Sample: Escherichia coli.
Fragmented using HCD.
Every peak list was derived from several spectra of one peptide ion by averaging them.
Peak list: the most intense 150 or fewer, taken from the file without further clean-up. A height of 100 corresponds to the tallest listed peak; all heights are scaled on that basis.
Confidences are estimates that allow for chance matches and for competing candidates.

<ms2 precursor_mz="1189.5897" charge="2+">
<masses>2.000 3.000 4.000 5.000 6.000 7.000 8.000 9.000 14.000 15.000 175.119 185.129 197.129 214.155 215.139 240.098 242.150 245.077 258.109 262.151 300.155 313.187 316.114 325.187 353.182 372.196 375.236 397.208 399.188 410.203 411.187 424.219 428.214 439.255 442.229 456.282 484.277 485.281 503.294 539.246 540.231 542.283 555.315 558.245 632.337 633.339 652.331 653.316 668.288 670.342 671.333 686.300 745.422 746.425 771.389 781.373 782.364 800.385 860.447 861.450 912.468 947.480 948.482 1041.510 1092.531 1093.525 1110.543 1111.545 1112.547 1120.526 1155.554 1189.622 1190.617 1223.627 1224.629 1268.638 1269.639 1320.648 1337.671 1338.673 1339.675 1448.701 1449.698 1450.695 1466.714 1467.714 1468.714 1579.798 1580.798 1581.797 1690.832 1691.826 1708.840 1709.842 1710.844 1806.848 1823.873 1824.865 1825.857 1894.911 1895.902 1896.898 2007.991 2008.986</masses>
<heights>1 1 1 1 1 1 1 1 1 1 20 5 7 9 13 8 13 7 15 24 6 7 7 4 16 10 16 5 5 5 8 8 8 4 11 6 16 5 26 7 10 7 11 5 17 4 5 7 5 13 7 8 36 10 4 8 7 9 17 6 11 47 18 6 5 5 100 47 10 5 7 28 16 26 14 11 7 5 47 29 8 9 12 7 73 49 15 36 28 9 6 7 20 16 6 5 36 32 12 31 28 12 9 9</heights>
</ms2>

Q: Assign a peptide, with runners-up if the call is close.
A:
1. IEQLADEIENIYSDLEQLSR [high, 99%]

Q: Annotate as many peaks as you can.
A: 175.119 (y1); 185.129 (int LA); 214.155 (int QL-CO); 215.139 (a2); 240.098 (int EQ-H2O); 242.150 (int QL); 245.077 (int DE); 258.109 (int EQ); 262.151 (y2); 300.155 (int LAD); 313.187 (int QLA); 316.114 (int ADE); 353.182 (b3-H2O); 375.236 (y3); 428.214 (int QLAD); 442.229 (int EQLA); 456.282 (a4); 484.277 (b4); 485.281 (y4-H2O); 503.294 (y4); 555.315 (b5); 632.337 (y5); 633.339 (y5 13C); 652.331 (b6-H2O); 653.316 (b6-NH3); 670.342 (b6); 745.422 (y6); 746.425 (y6 13C); 781.373 (b7-H2O); 782.364 (b7-NH3); 860.447 (y7); 861.450 (y7 13C); 912.468 (b8); 947.480 (y8); 948.482 (y8 13C); 1041.510 (b9); 1092.531 (y9-H2O); 1093.525 (y9-H2O 13C); 1110.543 (y9); 1111.545 (y9 13C); 1112.547 (y9 13C2); 1155.554 (b10); 1223.627 (y10); 1224.629 (y10 13C); 1268.638 (b11); 1269.639 (b11 13C); 1320.648 (y11-NH3); 1337.671 (y11); 1338.673 (y11 13C); 1339.675 (y11 13C2); 1448.701 (y12-H2O); 1449.698 (y12-NH3); 1450.695 (y12-NH3 13C); 1466.714 (y12); 1467.714 (y12 13C); 1468.714 (y12 13C2); 1579.798 (y13); 1580.798 (y13 13C); 1581.797 (y13 13C2); 1690.832 (y14-H2O); 1691.826 (y14-H2O 13C); 1708.840 (y14); 1709.842 (y14 13C); 1710.844 (y14 13C2); 1806.848 (y15-NH3); 1823.873 (y15); 1824.865 (y15 13C); 1825.857 (y15 13C2); 1894.911 (y16); 1895.902 (y16 13C); 1896.898 (y16 13C2); 2007.991 (y17); 2008.986 (y17 13C)

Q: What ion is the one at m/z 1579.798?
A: Identity of m/z 1579.798: y13 - the last 13 residues (IENIYSDLEQLSR), charge 1+.

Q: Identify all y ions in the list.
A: y1, y2, y3, y4, y5, y6, y7, y8, y9, y10, y11, y12, y13, y14, y15, y16 and y17.

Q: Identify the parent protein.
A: Magnesium transport protein CorA (corA, P0ABI4), residues 141 to 160.

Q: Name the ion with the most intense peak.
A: Assignment for m/z 1110.543: y9, i.e. the last 9 residues (YSDLEQLSR), charge 1+.